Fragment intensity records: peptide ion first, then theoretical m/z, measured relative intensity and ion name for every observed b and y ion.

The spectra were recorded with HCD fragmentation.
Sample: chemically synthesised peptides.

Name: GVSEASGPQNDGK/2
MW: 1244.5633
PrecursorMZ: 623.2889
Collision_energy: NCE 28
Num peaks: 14
147.1128 124 y1
157.0972 226 b2
204.1343 120 y2
244.1292 198 b3
373.1718 114 b4
437.2067 189 y9²⁺
444.2089 159 b5
545.2440 255 y11²⁺
658.3155 423 y6
715.3369 574 y7
802.3690 999 y8
873.4061 748 y9
1002.4487 147 y10
1089.4807 438 y11

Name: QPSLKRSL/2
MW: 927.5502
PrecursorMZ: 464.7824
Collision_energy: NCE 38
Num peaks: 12
132.1019 585 y1
219.1339 597 y2
308.7107 42 y5²⁺
352.2267 64 y6²⁺
355.7190 112 b6²⁺
375.2350 265 y3
399.2350 568 b7²⁺
400.7531 27 y7²⁺
503.3300 604 y4
616.4141 201 y5
703.4461 999 y6
800.4988 112 y7

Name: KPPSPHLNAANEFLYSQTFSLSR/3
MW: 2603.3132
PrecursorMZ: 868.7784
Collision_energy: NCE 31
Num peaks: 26
175.1190 165 y1
226.1550 96 b2
262.1510 75 y2
410.2398 44 b4
436.2429 55 b8²⁺
462.2671 116 y4
471.7614 81 b9²⁺
507.2800 93 b10²⁺
564.3015 197 b11²⁺
609.3355 139 y5
628.8228 418 b12²⁺
702.3569 253 b13²⁺
710.3832 249 y6
757.4355 49 b7
758.8990 131 b14²⁺
838.4418 230 y7
840.4307 79 b15²⁺
871.4785 49 b8
925.4738 681 y8
1013.5527 87 b10
1088.5371 999 y9
1201.6212 335 y10
1238.6165 50 y22²⁺
1256.6382 92 b12
1348.6896 179 y11
1403.7067 60 b13

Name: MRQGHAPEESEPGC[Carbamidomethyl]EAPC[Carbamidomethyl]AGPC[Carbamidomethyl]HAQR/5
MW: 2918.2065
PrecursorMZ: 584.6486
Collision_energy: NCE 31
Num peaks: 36
175.1190 61 y1
303.1775 40 y2
341.1661 29 b6²⁺
374.2146 88 y3
384.6821 55 y6²⁺
385.1712 276 y10³⁺
413.1928 57 y7²⁺
448.7114 84 y8²⁺
454.2138 55 b8²⁺
511.2736 47 y4
518.7351 97 b9²⁺
528.7267 215 y9²⁺
556.5660 161 y15³⁺
562.2511 74 b10²⁺
577.2531 999 y10²⁺
610.2878 127 b5
612.7717 225 y11²⁺
626.7724 590 b11²⁺
675.2988 41 b12²⁺
677.2930 100 y12²⁺
681.3250 228 b6
703.8095 257 b13²⁺
757.3083 68 y13²⁺
768.3570 113 y6
783.8248 115 b14²⁺
785.8190 72 y14²⁺
825.3784 159 y7
834.3454 44 y15²⁺
848.3461 147 b15²⁺
849.3403 70 b23³⁺
883.8647 52 b16²⁺
896.4155 134 y8
1036.4629 46 b9
1056.4462 59 y9
1252.5105 88 y23²⁺
1252.5375 88 b11

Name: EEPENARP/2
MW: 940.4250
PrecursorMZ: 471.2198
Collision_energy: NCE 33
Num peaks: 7
116.0706 95 y1
259.0925 162 b2
342.1772 863 y6²⁺
343.2088 107 y3
457.2518 618 y4
586.2944 864 y5
683.3471 999 y6

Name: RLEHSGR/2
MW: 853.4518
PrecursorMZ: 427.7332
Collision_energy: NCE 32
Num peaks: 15
175.1190 968 y1
232.1404 61 y2
268.6506 138 b4²⁺
270.1924 148 b2
312.1666 188 b5²⁺
319.1725 186 y3
340.6774 175 b6²⁺
349.6826 222 y6²⁺
399.2350 400 b3
456.2314 604 y4
536.2939 286 b4
585.2739 478 y5
623.3260 54 b5
680.3475 457 b6
698.3580 999 y6